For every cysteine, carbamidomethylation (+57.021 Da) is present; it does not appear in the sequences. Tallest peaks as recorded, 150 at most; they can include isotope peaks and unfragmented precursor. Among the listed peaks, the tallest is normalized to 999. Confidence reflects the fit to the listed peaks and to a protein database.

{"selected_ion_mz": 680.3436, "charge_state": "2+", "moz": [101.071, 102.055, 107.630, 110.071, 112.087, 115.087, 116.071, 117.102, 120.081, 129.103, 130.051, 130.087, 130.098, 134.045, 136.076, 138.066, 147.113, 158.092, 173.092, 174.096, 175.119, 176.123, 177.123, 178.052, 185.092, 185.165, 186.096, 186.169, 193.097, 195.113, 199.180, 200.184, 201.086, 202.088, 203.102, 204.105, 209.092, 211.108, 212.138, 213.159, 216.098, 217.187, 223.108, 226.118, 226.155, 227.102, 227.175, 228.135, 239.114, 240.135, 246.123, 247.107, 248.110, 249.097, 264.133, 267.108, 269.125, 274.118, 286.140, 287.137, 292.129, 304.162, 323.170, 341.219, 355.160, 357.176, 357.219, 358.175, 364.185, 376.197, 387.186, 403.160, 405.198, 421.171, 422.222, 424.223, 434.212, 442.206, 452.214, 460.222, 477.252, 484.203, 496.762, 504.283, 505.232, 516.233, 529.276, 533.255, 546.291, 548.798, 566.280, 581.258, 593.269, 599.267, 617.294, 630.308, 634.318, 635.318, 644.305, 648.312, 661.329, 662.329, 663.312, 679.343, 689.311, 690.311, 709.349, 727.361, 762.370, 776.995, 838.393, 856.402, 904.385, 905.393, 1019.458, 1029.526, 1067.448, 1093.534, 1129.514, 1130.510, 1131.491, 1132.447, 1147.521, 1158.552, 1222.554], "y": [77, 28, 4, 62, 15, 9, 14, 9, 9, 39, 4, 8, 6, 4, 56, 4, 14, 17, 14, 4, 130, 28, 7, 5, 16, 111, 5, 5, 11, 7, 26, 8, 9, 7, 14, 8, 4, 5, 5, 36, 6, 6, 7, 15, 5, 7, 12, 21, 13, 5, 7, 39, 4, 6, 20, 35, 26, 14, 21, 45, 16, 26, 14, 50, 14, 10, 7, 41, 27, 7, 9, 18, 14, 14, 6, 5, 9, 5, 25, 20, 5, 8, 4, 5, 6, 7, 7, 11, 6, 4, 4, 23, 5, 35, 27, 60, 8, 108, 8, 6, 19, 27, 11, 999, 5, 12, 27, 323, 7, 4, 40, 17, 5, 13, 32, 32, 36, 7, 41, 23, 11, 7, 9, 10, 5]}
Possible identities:
  LVQYEPPQEEK - high
Modified residues: none
Molecular formula: C61H94N14O21
Calculated mass: 1358.6718 Da
Intensity explained: 33%
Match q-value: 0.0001
Residues the ladder does not order: L1-V2
Fragment assignments:
immonium Q: 101.071
immonium E: 102.055
y1-H2O: 129.103
y1-NH3: 130.087
immonium Y: 136.076
y1: 147.113
a2: 185.165
a2 iso1: 186.169
b2: 213.159
int(PPQ): 323.170
b3: 341.219
int(PQE): 355.160
y6++: 364.185
y3-H2O: 387.186
int(QYE-H2O): 403.160
y3: 405.198
int(QYE): 421.171
int(EPPQ): 452.214
int(PQEE): 484.203
b4: 504.283
y4-NH3: 516.233
y4: 533.255
int(PPQEE): 581.258
y5: 630.308
y6-H2O: 709.349
y6: 727.361
y7-H2O: 838.393
y7: 856.402
y8: 1019.458
y9-H2O: 1129.514
y9-H2O iso1: 1130.510
y9: 1147.521

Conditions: The sample material stems from Rattus norvegicus. The sample: material: bone marrow mesenchymal stem cells (lysate); pull-down: anti-IPO7 antibody; extract: immunoprecipitate. Proteolytic enzyme: trypsin. Instrument of acquisition: Q Exactive. Where isotope peaks gave a fragment's charge, it was converted to its singly charged m/z.